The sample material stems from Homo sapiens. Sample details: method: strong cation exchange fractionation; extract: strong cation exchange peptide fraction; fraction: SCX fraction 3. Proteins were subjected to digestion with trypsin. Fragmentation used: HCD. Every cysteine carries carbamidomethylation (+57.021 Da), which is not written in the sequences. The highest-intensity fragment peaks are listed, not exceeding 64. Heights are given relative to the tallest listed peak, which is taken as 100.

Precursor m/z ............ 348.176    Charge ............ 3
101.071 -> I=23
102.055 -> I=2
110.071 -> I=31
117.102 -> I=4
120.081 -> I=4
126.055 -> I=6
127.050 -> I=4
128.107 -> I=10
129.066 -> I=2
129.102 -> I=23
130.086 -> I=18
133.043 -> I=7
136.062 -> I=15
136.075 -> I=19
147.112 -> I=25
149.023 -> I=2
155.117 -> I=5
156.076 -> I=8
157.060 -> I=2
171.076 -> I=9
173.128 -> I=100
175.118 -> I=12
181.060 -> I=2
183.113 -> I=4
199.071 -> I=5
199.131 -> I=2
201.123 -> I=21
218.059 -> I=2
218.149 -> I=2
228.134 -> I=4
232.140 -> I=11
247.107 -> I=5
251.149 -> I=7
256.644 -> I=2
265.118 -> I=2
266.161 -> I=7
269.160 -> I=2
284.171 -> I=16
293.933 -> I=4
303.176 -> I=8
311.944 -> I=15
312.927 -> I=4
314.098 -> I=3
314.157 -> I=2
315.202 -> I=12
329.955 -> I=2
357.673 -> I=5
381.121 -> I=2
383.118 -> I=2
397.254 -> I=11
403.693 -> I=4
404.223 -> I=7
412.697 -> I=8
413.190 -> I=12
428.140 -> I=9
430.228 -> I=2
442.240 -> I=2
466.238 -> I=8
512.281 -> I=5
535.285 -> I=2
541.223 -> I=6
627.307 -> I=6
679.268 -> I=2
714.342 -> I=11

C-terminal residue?
Lysine, symbol K.

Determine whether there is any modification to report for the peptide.
Modifications to report: none.

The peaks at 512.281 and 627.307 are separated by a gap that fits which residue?
The gap is 115.026, which matches aspartate (D), residue mass 115.027.

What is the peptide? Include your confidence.
- TVQSDDLHK	almost certain

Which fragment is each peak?
immonium Q at 101.071, immonium H at 110.071, y(1)-H2O at 129.102, y(1)-NH3 at 130.086, y(1) at 147.112, a(2) at 173.128, b(2)-H2O at 183.113, y(3)(2+) at 199.131, b(2) at 201.123, internal VQ at 228.134, internal LH at 251.149, y(4)(2+) at 256.644, y(2)-H2O at 266.161, y(2) at 284.171, y(5)(2+) at 314.157, y(6)(2+) at 357.673, y(3) at 397.254, y(7)-H2O(2+) at 412.697, y(7)-NH3(2+) at 413.190, y(4) at 512.281, y(5) at 627.307, y(6) at 714.342

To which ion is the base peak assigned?
The ion observed at m/z 173.128 is a(2). It represents the first 2 residues (TV), charge 1+, minus CO.